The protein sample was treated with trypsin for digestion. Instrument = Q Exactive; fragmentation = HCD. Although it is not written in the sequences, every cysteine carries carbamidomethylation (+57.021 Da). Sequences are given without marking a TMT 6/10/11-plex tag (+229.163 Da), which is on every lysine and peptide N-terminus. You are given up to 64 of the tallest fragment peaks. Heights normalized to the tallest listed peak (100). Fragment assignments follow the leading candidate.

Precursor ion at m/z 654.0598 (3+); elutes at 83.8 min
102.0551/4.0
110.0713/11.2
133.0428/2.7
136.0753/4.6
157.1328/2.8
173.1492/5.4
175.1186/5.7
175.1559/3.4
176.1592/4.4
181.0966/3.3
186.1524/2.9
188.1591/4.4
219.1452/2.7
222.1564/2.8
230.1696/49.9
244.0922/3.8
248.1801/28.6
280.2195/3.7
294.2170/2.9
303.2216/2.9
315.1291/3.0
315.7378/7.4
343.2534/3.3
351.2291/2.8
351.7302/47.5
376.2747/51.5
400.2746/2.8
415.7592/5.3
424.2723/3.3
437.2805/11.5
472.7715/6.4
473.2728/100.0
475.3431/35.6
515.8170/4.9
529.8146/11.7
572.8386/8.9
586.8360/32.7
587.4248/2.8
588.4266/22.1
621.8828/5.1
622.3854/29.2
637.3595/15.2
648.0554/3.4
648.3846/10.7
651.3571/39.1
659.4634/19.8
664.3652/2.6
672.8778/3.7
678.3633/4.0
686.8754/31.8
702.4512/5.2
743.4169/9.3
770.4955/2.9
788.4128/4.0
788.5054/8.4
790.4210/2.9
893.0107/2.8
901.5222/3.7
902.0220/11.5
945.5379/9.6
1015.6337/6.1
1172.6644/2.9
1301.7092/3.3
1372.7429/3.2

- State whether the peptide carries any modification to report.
  None.

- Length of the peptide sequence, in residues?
  Length: 11 residues.

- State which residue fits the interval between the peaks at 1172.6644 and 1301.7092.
  The spacing of 129.0448 matches glutamate (E), whose residue mass is 129.0426.

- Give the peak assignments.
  {"376.27": "y1", "475.34": "y2", "588.43": "y3", "659.46": "y4", "788.51": "y5", "1015.63": "y7", "587.42": "b1", "294.22": "b1^2", "702.45": "b2", "351.73": "b2^2", "415.76": "b3^2", "945.54": "b4", "473.27": "b4^2", "529.81": "b5^2", "1172.66": "b6", "586.84": "b6^2", "1301.71": "b7", "651.36": "b7^2", "1372.74": "b8", "686.88": "b8^2", "743.42": "b9^2", "770.50": "y5-H2O", "678.36": "b8-NH3^2", "648.06": "p-H2O^3", "648.38": "p-NH3^3", "244.09": "int DQ", "315.13": "int NEA", "102.06": "E immonium", "230.17": "cleaved tag"}

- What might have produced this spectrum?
  KDQDLNEALVK [secure]

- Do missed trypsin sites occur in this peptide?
  1, after K1.

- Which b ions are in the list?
  b1, b2, b3, b4, b5, b6, b7, b8 and b9.

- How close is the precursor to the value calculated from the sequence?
  With a calculated m/z of 654.0609, the error comes to -1.7 ppm.